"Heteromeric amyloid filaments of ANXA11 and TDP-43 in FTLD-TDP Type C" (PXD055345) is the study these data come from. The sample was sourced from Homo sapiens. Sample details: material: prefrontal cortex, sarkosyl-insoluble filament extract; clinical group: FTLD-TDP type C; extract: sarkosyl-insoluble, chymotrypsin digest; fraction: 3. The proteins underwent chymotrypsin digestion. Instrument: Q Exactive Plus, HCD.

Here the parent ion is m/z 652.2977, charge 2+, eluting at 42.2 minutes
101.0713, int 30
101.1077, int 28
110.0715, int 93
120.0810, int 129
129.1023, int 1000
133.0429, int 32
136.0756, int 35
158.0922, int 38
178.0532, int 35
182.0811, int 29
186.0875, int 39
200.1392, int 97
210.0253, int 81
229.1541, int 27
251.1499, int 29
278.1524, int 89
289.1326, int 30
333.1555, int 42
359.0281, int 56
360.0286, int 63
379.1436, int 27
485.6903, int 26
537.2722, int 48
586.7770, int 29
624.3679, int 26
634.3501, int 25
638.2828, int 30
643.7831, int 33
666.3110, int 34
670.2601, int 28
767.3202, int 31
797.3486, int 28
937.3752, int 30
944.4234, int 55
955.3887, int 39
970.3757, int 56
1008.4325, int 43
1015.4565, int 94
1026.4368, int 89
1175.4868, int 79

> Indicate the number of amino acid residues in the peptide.
Length: 11 residues.

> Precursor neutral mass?
1302.581 Da, which is the difference m/z − 1.00728 multiplied by 2.

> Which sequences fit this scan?
KC[Carbamidomethyl]AFMETSAKM
Probability: 99%

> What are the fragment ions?
278.1524 y2 +KM; 537.2722 y5 +TSA; 666.3110 y6 +E; 797.3486 y7 +M; 944.4234 y8 +F; 1015.4565 y9 +A; 1175.4868 y10 +C[Carbamidomethyl]; 289.1326 b2 +KC[Carbamidomethyl]; 638.2828 b5 +AFM; 767.3202 b6 +E; 1026.4368 b9 +TSA; 1008.4325 b9-H2O; 101.1077 a1; 643.7831 precursor-NH3 2+; 379.1436 internal C[Carbamidomethyl]AF; 120.0810 imm F; 133.0429 imm C(cam)

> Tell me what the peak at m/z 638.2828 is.
The identity of the m/z 638.2828 peak is b5: the first 5 residues (KCAFM), charge 1+.